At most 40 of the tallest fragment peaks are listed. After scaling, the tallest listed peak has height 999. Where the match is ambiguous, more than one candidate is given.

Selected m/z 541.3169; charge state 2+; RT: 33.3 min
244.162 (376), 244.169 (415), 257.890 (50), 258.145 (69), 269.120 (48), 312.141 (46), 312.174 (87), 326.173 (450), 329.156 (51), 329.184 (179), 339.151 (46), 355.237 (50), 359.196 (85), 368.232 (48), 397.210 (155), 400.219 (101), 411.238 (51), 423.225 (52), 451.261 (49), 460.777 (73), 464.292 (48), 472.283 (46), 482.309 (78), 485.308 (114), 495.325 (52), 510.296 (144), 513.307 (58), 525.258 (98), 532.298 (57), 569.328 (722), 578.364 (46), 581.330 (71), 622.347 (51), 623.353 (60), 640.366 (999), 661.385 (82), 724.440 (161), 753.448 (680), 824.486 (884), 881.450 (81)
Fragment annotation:
m/z 244.17: y2
m/z 258.15: b3
m/z 312.17: y6-NH3(2+)
m/z 326.17: int(PID)
m/z 329.18: b4
m/z 355.24: int(GIAI)
m/z 359.20: y3
m/z 397.21: int(APID)
m/z 423.23: int(PIDP)
m/z 460.78: y9-NH3(2+)
m/z 472.28: y4
m/z 485.31: a6
m/z 513.31: b6
m/z 569.33: y5
m/z 622.35: y6-H2O
m/z 640.37: y6
m/z 753.45: y7
m/z 824.49: y8
Best match: SGIAIAPIDPK - high
Modifications: none; Backbone bonds with an ion: 7 of 10; Stretches of unproven order: S1-I3, P10-K11

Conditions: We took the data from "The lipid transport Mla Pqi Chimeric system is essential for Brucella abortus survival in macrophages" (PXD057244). Species sampled: Brucella abortus. Sample details: material: cell lysate; extract: Strep-tag affinity pull-down of MpcA (MagStrep XT beads). The proteins underwent trypsin digestion. Mass spectrometer: timsTOF Pro.